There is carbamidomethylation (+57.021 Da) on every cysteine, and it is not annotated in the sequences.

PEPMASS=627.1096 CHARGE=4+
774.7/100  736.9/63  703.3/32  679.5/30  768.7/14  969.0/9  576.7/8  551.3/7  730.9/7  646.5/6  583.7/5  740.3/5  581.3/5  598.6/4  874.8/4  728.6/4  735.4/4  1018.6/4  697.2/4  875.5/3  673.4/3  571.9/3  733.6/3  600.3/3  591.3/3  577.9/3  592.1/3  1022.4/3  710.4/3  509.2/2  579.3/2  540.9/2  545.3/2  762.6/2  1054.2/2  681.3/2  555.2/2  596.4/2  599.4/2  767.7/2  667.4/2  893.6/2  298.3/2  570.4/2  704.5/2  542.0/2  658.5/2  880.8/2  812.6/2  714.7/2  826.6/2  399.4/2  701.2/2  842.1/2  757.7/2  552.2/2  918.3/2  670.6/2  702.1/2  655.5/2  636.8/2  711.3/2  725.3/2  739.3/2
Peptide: ALLTAVTSPHIEIHEGTILQTVR(+6.02)
Est. probability: 99%
Formula: C105[13C]6H187N31O34; Error: +1.4 ppm; Explained intensity: 65%; Bond coverage: 9 of 22; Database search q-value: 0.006; From protein: Brefeldin A-inhibited guanine nucleotide-exchange protein 2 (ARFGEF2, Q9Y6D5); Taxon: Homo sapiens; Precursor neutral mass: 2504.409 Da; Order not shown by the fragments: A1-L2, T7-H14, G16-T17, Q20-R23
Fragment assignments:
774.7,y21(3+)
736.9,y20(3+)
703.3,y19(3+)
679.5,y18(3+)
768.7,y21-H2O(3+)
969.0,y17(2+)
735.4,y6
1018.6,y18(2+)
1022.4,y9
509.2,y4
893.6,y8
298.3,b3

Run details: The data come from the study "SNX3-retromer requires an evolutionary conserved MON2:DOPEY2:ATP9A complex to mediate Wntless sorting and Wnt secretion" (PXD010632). Taxonomy: Homo sapiens. Experimental condition: strain: RPE-1; material: cell lysate; extract: GFP nanotrap immunoprecipitation; silac channels: GFP (light), GFP-SNX3 (medium), GFP-SNX12 (heavy). Protein cleavage by trypsin. Instrument: LTQ Orbitrap Velos (fragmentation by CID). Expect fragment mass errors of up to 0.5 m/z.